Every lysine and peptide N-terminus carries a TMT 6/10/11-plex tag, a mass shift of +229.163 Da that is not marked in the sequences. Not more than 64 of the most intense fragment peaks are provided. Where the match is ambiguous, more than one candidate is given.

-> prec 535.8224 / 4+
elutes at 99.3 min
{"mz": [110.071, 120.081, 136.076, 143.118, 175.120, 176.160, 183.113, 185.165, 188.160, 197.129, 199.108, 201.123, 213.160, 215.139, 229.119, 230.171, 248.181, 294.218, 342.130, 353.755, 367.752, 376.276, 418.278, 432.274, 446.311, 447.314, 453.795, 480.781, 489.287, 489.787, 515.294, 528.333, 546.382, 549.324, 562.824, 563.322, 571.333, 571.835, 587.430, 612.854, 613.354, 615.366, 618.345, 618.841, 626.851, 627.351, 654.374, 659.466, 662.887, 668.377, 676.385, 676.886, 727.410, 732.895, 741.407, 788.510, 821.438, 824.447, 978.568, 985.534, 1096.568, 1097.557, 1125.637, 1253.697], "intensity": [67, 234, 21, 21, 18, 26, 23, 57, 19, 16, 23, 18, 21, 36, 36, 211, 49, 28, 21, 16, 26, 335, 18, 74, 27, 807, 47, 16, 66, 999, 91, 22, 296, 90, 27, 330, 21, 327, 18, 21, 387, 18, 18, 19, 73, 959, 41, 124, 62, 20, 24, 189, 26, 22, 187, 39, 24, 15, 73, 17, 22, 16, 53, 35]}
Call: KFEDFQVELVAK
P(correct): 99%
Modified residues: only the fixed ones
Formula: C92[13C]12H165N18[15N]3O26
Precursor error: +2.6 ppm
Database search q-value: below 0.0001
Protein: Spectrin alpha chain, erythrocytic 1 (SPTA1, P02549)
Neutral mass: 2139.260 Da
Order not fixed by the main ion series: none
Annotation: imm F at 120.08, internal LV-CO at 185.17, internal VE-CO at 201.12, internal LV at 213.16, internal VE at 229.12, tag ion at 230.17, b1++ at 294.22, b2++ at 367.75, y1+ at 376.28, b3++ at 432.27, y2+ at 447.31, b4-H2O++ at 480.78, b4++ at 489.79, y3+ at 546.38, b5++ at 563.32, b1+ at 587.43, b6-H2O++ at 618.35, b6-NH3++ at 618.84, b6++ at 627.35, y4+ at 659.47, b7-NH3++ at 668.38, b7++ at 676.89, b8-NH3++ at 732.90, b8++ at 741.41, y5+ at 788.51, b4+ at 978.57, b5+ at 1125.64, b6+ at 1253.70

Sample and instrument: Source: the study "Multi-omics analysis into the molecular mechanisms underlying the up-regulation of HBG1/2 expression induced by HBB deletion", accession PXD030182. Sample from Homo sapiens. Protein cleavage by trypsin. Which instrument and fragmentation? LTQ Orbitrap and HCD.